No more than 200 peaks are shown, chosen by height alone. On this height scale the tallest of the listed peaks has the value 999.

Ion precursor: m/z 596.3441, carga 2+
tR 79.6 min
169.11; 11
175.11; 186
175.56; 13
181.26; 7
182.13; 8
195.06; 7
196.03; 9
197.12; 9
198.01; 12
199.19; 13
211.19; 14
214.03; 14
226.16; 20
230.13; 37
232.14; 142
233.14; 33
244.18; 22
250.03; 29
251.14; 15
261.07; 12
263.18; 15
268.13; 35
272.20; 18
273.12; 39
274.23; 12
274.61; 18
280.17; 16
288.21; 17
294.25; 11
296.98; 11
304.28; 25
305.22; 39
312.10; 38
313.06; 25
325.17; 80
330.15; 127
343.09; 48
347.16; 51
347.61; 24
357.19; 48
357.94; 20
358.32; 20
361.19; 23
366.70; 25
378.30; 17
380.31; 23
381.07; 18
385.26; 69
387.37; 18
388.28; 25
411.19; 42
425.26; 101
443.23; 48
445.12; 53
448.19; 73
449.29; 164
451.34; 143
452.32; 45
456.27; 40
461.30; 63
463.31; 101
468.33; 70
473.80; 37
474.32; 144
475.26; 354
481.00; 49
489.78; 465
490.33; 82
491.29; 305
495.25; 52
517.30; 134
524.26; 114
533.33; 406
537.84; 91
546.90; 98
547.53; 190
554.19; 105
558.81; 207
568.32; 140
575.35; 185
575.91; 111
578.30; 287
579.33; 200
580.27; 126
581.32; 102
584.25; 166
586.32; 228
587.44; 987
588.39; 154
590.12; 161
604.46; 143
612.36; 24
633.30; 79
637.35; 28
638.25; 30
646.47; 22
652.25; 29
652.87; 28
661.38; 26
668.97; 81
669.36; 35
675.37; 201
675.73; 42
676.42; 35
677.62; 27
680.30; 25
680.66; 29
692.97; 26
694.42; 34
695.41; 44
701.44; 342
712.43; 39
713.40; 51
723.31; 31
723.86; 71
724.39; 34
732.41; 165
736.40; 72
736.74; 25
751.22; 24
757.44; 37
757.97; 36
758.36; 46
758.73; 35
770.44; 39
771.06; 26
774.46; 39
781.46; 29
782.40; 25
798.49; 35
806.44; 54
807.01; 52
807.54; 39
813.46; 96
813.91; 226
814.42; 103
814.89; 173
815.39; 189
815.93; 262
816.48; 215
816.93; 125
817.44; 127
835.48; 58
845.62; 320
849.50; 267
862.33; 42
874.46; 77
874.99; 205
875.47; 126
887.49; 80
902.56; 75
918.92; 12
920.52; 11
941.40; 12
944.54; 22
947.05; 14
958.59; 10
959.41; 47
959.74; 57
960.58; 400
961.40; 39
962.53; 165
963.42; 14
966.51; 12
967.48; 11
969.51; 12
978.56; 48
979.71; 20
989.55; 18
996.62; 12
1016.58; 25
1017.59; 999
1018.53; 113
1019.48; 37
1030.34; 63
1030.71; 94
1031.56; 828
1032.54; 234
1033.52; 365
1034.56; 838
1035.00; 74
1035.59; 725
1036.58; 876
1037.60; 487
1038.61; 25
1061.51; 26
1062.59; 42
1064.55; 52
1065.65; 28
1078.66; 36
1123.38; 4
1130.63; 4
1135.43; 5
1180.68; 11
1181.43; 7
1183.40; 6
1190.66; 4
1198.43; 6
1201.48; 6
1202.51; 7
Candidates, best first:
- [TMTpro]-WLAGLGDR (prob. 0.99)
Mods: a TMTpro tag on the N-terminus | Formula: C48[13C]7H87N13[15N]2O14 | Precursor mass error: +0.3 ppm | Intensity explained: 23% | Bonds covered: 7 of 7 | Observed mass: 1190.674 Da
Assignments:
1017.59 b(7)
587.44 parent-H2O^2
701.44 y(7)
845.62 b(5)
491.29 b(1)
586.32 b(2)-H2O
675.37 b(3)
175.11 y(1)
732.41 b(4)
604.46 b(2)
517.30 y(5)
330.15 y(3)-NH3
1018.53 b(7)+i
463.31 a(1)
902.56 b(6)
347.16 y(3)
443.23 y(4)-NH3
273.12 y(2)-NH3

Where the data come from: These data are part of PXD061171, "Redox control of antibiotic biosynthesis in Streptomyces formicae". Sample origin: Streptomyces formicae. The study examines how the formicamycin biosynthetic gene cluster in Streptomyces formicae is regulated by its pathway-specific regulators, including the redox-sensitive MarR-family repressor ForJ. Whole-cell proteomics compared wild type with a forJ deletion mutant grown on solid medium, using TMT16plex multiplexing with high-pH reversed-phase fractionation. Conditions of this sample: material: whole-cell biomass; medium: SFM agar; time: 5 days growth. Peptides were produced with trypsin as the protease. The fragmentation method was CID, and the measurements were made on Orbitrap Eclipse. Low-resolution MS/MS; allow 0.5 m/z on fragment masses.